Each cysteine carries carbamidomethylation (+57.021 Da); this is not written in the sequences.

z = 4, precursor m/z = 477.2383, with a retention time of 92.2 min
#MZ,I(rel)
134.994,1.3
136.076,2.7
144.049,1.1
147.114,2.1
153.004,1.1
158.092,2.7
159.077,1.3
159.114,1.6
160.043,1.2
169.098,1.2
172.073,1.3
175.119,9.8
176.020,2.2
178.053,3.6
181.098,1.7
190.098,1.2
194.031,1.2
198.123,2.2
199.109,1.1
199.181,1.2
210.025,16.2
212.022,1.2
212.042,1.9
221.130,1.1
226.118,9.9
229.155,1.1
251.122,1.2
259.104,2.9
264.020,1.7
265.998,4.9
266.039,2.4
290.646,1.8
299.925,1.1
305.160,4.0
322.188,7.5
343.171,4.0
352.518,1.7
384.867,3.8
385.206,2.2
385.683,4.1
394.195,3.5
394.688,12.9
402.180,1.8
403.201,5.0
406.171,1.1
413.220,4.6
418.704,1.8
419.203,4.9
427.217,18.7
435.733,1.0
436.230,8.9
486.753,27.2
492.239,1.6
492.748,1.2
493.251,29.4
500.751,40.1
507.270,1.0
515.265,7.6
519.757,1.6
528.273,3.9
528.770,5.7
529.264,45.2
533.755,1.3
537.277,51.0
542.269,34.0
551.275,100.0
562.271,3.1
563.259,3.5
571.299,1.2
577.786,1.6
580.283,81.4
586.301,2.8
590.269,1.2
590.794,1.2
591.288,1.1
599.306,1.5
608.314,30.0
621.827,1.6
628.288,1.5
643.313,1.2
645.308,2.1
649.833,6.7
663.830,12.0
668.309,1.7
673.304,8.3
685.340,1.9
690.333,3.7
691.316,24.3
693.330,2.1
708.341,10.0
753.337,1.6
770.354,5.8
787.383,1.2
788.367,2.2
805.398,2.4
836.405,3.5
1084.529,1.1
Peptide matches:
#1 GERGERPAFTPQSGNFR: 0.99
Mods: none
Order not fixed by the main ion series: G1-R3, G4-R6, P7-A8
Ions assigned: 158.092 is y1-NH3+, 159.077 is a2+, 169.098 is internal-PA, 172.073 is internal-GN, 175.119 is y1+, 181.098 is internal-TP-H2O, 198.123 is internal-PQ-CO, 199.109 is internal-TP, 226.118 is internal-PQ, 259.104 is internal-SGN, 290.646 is y5++, 305.160 is y2-NH3+, 322.188 is y2+, 343.171 is b3+, 394.195 is y7-H2O++, 394.688 is y7-NH3++, 403.201 is y7++, 406.171 is internal-SGNF, 418.704 is b8-NH3++, 419.203 is y3-NH3+, 427.217 is b8++, 436.230 is y3+, 492.239 is b9-NH3++, 493.251 is y4+, 500.751 is b9++, 542.269 is b10-H2O++, 551.275 is b10++, 562.271 is y5-H2O+, 563.259 is y5-NH3+, 580.283 is y5+, 590.794 is b11-H2O++, 591.288 is b11-NH3++, 663.830 is b12++, 668.309 is b6-NH3+, 685.340 is b6+, 690.333 is y6-H2O+, 691.316 is y6-NH3+, 708.341 is y6+, 787.383 is y7-H2O+, 788.367 is y7-NH3+, 805.398 is y7+, 836.405 is b8-NH3+

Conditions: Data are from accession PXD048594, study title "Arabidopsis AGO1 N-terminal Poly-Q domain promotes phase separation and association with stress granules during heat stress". Organism: Arabidopsis thaliana. For digestion, trypsin was used. Tandem mass spectra were obtained on Q Exactive Plus.